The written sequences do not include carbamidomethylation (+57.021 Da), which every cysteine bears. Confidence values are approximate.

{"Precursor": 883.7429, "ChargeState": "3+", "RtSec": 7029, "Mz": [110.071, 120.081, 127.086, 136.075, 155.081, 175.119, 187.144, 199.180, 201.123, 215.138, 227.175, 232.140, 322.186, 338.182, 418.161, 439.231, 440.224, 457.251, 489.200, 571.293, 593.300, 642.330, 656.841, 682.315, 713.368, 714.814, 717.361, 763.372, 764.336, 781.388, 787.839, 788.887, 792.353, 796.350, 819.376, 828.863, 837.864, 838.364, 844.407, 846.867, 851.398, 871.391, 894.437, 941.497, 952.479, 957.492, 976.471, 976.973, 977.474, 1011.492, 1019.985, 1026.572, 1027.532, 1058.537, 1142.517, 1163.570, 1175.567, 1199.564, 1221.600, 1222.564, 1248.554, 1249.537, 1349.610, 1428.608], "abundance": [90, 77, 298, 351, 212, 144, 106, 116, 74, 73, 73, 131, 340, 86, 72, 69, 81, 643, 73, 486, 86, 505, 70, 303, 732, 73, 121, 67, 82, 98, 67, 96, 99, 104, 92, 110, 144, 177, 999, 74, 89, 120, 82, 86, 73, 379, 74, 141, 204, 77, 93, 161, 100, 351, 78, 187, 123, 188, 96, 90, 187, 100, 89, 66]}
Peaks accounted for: [(844.407, "y8"), (713.368, "y7"), (457.251, "y4"), (642.330, "y6"), (571.293, "y5"), (957.492, "y9"), (136.075, "immonium Y"), (1058.537, "y10"), (838.364, "b16-H2O^2 isotope"), (837.864, "b16-H2O^2"), (175.119, "y1"), (232.140, "y2"), (187.144, "internal TL-CO"), (796.350, "b15^2"), (781.388, "b8-H2O"), (1221.600, "y11"), (110.071, "immonium H"), (338.182, "b3"), (593.300, "b6-H2O"), (440.224, "y4-NH3"), (846.867, "b16^2"), (201.123, "b2"), (215.138, "internal TL"), (714.814, "b14^2"), (439.231, "b4"), (787.839, "b15-NH3^2"), (1428.608, "b14")]
Candidate sequences:
#1 SLHTTASTLDDDGNYTIMAANPQGR, 99%
Elemental formula: C109H173N33O42S | Calculated monoisotopic mass: 2648.2137 Da | Precursor mass error: -2.6 ppm | Intensity explained: 58% | Backbone bonds with an ion: 13 of 24 | From protein: Palladin (PALLD, Q8WX93) | Protein positions: 1059-1083 | Species: Homo sapiens | Precursor neutral mass: 2648.207 Da | Stretches of unproven order: S1-L2, T5-N14, P22-Q23

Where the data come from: The sample was prepared from Homo sapiens. The sample: material: colorectal tissue, microdissected cells (FFPE); clinical group: adenoma. Acquired with HCD fragmentation.